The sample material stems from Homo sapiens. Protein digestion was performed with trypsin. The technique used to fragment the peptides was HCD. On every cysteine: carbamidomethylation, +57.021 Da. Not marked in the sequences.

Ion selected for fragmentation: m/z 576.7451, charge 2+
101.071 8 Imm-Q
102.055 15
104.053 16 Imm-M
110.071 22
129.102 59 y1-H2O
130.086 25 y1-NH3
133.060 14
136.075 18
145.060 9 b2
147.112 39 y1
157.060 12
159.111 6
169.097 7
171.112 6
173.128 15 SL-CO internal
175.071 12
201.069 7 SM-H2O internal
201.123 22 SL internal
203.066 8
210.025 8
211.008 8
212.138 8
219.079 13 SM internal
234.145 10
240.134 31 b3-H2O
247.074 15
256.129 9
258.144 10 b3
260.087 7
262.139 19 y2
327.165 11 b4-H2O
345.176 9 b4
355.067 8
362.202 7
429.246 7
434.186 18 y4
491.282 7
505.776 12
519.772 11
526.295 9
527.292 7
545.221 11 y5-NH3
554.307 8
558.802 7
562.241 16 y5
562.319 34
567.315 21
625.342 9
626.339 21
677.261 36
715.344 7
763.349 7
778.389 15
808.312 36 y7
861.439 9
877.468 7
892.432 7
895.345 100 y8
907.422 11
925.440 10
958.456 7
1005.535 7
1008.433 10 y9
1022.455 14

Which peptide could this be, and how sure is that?
GSLSMDQGDDK - very strong, 99%
Apparently also in the isolation window: MDETDASSAVK [z=2] - b2 247.07, y5 491.28, y6 562.32, y8 778.39, y10 1022.46